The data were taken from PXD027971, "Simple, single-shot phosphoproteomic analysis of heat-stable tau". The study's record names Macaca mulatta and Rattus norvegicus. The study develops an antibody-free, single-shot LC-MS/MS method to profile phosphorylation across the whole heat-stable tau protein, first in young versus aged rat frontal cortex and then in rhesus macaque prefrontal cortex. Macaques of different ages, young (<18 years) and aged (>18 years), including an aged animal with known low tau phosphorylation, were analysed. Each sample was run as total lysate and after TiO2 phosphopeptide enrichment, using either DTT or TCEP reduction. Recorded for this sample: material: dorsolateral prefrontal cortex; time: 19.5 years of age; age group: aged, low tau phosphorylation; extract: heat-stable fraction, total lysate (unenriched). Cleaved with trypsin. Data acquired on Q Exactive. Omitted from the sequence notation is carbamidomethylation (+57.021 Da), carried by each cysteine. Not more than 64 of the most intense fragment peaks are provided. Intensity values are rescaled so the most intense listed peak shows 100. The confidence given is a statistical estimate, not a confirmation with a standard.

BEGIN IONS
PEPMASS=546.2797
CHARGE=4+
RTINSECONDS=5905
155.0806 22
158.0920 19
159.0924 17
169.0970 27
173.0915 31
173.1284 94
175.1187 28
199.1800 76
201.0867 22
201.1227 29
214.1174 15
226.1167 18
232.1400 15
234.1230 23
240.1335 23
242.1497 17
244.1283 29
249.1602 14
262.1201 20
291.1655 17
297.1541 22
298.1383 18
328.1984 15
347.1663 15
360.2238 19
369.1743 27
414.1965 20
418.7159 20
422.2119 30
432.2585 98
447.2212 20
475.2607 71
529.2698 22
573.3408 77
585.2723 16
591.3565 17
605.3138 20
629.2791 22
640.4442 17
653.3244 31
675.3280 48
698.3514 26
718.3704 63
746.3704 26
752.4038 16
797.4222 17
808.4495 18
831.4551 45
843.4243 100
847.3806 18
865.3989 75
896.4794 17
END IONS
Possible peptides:
* QADVPAAVTAAAATTPAAEDAAAK: 90%
Mods: none; Chemical formula: C92H152N26O35; Calculated mass: 2181.0913 Da; Precursor mass error: -0.8 ppm; Explained intensity: 20%; Cleavages seen: 7 of 23; Order not fixed by the main ion series: Q1-V4, P5-A7, T9-T15, A18-D20, A21-K24
Peak labels:
- y_2-NH3, 201.1227
- y_4, 360.2238
- b_4, 414.1965
- y_9^2, 422.2119
- b_7, 653.3244
- y_7, 675.3280
- y_8, 746.3704
- b_8, 752.4038
- y_9, 843.4243